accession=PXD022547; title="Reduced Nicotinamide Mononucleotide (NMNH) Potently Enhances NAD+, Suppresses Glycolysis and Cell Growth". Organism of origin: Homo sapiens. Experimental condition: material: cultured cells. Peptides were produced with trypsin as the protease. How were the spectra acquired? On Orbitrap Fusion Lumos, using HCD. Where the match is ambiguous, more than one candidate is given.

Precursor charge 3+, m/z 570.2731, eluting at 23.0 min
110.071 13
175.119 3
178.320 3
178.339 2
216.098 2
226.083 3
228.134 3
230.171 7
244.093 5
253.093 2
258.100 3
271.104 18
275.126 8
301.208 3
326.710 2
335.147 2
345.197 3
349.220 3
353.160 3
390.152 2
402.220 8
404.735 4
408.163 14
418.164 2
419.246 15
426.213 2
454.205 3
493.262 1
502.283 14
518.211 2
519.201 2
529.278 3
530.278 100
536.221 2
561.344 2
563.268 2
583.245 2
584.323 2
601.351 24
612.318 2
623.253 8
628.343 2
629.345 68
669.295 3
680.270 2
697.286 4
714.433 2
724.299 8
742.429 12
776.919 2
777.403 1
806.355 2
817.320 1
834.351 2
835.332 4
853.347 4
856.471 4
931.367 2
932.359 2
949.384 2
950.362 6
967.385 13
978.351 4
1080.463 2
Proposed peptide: [TMT6plex]-DGQVINETSQHHD [99%]
Formula: C67[13C]4H110N21[15N]O27 | Matched intensity: 82% | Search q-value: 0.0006 | From protein: Vimentin (VIM, P08670) | Position in protein: 451-463 | Species: Homo sapiens | Measured neutral mass: 1707.797 Da | Termini: one end was not made by the enzyme
Ion assignments:
110.071  imm(H)
216.098  internal SQ
226.083  internal NE-H2O
228.134  internal QV
230.171  intact tag
244.093  internal NE
253.093  y2-H2O
271.104  y2
275.126  internal HH
335.147  internal SQH-H2O
345.197  b1
353.160  internal SQH
390.152  y3-H2O
402.220  b2
408.163  y3
454.205  internal TSQH
502.283  a3
518.211  y4-H2O
530.278  b3
536.221  y4
601.351  a4
612.318  b4-NH3
623.253  y5
629.345  b4
714.433  a5
724.299  y6
742.429  b5
835.332  y7-H2O
853.347  y7
856.471  b6
949.384  y8-H2O
950.362  y8-NH3
967.385  y8
1080.463  y9